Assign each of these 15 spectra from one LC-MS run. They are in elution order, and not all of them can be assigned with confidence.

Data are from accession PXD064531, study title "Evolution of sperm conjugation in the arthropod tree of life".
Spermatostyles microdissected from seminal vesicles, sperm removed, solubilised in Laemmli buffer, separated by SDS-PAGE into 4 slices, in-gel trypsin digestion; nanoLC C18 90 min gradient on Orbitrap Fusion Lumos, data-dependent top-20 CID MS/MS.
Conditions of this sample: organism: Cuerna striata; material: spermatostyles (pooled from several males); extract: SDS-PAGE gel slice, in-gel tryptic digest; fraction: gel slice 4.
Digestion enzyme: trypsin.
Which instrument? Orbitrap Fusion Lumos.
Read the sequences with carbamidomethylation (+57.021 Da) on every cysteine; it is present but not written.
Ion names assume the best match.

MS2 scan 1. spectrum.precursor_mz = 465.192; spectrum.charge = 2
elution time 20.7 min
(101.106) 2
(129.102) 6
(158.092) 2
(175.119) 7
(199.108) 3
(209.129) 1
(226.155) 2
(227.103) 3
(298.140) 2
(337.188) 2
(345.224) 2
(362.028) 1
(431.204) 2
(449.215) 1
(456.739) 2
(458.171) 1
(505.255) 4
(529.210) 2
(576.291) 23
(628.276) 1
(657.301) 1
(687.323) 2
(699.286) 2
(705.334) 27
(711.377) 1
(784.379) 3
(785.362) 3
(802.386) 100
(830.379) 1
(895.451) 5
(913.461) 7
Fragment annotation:
175.12,y1
699.29,y5
158.09,y1-NH3
What it could be:
* TECSNYR: 45%
Further peaks fit a co-eluting peptide: KPEACAVR (2+, m/z 465.75): b2 226.16, y3 345.22, y4 505.26, y5 576.29, b6 657.30, y6 705.33, y7 802.39

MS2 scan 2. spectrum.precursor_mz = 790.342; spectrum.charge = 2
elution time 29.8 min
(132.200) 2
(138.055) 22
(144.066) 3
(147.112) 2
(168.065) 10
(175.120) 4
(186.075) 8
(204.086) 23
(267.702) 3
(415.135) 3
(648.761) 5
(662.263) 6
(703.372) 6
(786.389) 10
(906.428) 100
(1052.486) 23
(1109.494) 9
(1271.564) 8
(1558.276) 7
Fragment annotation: nothing assigned
What it could be: no peptide assigned

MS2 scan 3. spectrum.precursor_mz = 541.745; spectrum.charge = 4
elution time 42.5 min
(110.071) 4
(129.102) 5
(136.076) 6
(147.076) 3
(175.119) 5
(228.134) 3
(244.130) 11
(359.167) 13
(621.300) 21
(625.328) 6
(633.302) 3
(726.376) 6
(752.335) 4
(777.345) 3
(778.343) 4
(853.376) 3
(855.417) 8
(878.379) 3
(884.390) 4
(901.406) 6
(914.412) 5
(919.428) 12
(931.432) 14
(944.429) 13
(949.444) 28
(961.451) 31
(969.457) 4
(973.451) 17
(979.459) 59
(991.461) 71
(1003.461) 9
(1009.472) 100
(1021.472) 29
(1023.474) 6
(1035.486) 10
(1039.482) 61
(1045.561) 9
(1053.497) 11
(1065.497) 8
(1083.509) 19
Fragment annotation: nothing assigned
What it could be: no confident match

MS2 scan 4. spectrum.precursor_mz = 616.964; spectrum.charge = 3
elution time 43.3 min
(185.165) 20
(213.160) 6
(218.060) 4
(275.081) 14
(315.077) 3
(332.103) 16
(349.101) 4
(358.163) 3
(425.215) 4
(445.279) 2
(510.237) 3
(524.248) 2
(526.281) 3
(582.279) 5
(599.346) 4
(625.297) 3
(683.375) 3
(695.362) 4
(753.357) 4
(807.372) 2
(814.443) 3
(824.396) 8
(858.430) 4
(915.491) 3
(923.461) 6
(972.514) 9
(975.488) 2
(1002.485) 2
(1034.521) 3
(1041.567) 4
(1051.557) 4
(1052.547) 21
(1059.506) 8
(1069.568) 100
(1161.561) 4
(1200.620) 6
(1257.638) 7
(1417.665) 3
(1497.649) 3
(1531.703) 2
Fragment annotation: nothing assigned
What it could be: not identified

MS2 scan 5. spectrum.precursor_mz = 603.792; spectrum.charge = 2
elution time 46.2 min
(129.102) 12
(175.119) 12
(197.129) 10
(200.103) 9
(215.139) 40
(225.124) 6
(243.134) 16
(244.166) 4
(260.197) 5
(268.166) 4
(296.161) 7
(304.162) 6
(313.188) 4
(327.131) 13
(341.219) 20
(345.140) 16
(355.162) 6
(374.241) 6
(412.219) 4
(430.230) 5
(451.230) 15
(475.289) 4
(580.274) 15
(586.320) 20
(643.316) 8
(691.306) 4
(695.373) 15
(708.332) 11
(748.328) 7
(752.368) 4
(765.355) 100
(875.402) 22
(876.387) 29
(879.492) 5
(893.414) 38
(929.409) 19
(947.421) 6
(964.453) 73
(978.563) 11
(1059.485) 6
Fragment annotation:
964.45,y7
215.14,a2
243.13,b2
451.23,y3
580.27,y4
175.12,y1
708.33,y5
947.42,y7-NH3
225.12,b2-H2O
691.31,y5-NH3
What it could be:
* LEQQQEEFR: 90%
Formula: C51H79N15O19
Intensity explained: 32%
Further peaks fit a co-eluting peptide: KVVALPEQPPK (2+, m/z 603.37): y2 244.17, y3 341.22, y6 695.37, y8 879.49, y9 978.56

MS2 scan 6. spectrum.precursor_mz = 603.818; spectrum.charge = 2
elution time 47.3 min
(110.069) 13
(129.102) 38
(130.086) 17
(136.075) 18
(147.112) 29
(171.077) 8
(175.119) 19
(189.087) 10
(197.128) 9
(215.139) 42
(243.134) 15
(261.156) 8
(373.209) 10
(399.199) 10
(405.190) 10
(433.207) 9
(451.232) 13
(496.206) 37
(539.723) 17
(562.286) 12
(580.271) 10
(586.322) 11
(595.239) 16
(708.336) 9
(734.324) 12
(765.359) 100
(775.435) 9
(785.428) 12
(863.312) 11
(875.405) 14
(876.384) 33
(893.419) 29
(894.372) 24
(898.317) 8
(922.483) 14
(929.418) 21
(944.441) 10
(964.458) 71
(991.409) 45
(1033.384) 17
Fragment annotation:
129.10,y1-H2O
147.11,y1
136.08,imm(Y)
130.09,y1-NH3
922.48,y7
110.07,imm(H)
785.43,y6
405.19,b4-NH3
944.44,b8-NH3
What it could be:
* QGVHFYTQVK: 80%

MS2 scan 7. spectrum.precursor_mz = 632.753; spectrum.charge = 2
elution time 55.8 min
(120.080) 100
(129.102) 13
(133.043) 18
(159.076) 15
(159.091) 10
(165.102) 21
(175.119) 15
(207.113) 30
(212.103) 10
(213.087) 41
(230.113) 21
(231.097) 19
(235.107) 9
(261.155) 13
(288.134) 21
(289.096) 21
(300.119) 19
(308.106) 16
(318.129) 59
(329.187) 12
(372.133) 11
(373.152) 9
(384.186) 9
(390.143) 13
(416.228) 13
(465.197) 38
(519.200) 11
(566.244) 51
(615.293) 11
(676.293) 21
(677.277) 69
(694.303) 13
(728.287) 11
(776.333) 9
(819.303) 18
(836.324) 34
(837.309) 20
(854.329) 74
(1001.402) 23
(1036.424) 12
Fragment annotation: nothing assigned
What it could be: unidentified

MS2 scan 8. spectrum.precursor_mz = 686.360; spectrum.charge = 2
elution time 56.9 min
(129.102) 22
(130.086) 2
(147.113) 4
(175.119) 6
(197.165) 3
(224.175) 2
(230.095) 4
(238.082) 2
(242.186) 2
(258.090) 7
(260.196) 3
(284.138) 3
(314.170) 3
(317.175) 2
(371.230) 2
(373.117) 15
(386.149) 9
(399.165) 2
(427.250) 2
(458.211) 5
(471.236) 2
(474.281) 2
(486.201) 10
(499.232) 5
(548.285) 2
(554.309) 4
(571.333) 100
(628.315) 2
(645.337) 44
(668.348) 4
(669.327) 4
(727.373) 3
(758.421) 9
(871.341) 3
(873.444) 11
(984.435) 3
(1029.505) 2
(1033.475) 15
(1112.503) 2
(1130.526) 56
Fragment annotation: nothing assigned
What it could be: no confident match

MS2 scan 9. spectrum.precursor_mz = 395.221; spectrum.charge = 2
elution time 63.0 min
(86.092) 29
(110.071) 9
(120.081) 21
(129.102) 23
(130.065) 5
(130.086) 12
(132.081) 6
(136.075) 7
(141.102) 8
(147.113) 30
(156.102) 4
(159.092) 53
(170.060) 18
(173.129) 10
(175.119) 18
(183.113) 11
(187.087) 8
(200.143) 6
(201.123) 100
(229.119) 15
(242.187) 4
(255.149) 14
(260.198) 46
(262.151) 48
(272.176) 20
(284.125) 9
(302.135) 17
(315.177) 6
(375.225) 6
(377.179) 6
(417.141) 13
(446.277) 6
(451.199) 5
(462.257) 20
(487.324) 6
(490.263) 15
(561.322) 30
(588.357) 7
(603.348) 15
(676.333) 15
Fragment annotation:
201.12,a2
260.20,y2
561.32,y5
147.11,y1
129.10,y1-H2O
462.26,y4
302.14,int(VSD)
229.12,b2
130.09,y1-NH3
284.13,int(VSD-H2O)
375.23,y3
242.19,y2-H2O
What it could be:
* DLVSDLK: 90%
Formula: C34H60N8O13
Intensity explained: 45%

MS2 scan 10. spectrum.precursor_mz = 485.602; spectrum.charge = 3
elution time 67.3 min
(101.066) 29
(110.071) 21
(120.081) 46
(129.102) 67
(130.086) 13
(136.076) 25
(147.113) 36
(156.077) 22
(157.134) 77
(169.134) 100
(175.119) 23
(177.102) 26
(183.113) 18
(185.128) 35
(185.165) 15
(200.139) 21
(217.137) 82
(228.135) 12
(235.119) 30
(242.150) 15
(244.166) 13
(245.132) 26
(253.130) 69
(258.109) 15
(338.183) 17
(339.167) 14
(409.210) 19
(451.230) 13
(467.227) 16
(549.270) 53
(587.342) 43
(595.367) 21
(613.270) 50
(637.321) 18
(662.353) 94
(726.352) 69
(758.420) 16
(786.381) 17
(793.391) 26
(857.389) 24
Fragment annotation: nothing assigned
What it could be: unassigned

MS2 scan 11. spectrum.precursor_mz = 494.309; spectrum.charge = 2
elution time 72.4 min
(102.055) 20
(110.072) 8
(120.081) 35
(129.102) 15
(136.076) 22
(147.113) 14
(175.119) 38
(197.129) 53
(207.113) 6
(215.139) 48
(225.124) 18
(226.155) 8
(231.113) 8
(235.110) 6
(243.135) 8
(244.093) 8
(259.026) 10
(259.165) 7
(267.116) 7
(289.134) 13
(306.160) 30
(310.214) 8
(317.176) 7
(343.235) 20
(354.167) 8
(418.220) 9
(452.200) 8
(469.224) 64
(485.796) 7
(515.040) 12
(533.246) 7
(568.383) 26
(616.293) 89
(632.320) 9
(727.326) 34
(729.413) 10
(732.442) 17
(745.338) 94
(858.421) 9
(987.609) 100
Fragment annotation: nothing assigned
What it could be: no reliable match

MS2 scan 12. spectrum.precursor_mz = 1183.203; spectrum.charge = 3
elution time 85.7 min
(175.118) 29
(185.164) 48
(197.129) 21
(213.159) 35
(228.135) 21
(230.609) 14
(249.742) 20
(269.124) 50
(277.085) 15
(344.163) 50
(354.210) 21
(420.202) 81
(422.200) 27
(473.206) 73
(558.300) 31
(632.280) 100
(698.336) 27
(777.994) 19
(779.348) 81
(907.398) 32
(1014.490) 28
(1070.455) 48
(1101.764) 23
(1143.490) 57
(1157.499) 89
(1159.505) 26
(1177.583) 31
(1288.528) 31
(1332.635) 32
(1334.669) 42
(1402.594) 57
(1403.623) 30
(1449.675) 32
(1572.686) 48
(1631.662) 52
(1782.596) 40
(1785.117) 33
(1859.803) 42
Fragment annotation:
632.28,y5
1157.50,y9
420.20,y3
779.35,y6
1402.59,y11
1631.66,y13
269.12,int(PGN)
1070.46,y8
185.16,a2
213.16,b2
1449.68,b26-H2O++
907.40,y7
1288.53,y10
175.12,y1
228.14,int(VQ)
277.09,int(M(ox)E)
What it could be:
* IVQPGNLGFSGEPM(ox)EDKTTQNMSYQFPDMNR: 90%
Formula: C151H231N41O52S3
Intensity explained: 52%

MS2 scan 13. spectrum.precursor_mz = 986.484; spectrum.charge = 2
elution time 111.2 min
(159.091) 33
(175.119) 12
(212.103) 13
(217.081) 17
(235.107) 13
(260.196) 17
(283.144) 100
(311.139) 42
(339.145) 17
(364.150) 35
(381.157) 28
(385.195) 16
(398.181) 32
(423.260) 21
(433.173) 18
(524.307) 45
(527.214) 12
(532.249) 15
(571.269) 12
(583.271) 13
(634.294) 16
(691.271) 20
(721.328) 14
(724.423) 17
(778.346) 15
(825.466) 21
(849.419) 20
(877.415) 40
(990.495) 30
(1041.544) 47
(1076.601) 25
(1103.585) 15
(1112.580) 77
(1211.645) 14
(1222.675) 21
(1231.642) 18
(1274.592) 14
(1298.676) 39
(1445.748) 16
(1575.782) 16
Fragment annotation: nothing assigned
What it could be: no confident match

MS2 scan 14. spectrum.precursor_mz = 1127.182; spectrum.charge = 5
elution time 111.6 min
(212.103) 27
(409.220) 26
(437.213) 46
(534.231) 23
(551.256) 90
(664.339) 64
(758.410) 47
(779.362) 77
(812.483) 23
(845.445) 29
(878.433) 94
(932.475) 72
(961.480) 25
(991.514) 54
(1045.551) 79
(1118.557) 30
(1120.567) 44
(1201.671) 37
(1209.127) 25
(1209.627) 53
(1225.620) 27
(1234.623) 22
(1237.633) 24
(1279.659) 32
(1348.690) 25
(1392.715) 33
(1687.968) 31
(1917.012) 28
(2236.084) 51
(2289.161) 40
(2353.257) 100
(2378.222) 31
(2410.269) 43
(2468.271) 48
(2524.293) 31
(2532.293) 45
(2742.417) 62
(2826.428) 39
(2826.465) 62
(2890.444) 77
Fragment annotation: nothing assigned
What it could be: no reliable match

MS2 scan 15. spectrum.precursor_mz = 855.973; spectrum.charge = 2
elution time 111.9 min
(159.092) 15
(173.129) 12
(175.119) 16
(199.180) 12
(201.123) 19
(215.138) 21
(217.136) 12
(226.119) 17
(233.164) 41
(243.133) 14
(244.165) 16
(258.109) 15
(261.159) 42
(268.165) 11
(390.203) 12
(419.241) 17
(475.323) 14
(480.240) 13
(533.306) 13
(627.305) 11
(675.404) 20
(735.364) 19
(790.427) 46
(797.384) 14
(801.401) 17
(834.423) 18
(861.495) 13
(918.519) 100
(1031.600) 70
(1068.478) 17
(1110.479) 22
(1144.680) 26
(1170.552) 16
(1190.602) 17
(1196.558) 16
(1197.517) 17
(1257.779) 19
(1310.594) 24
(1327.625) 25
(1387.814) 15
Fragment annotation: nothing assigned
What it could be: no confident match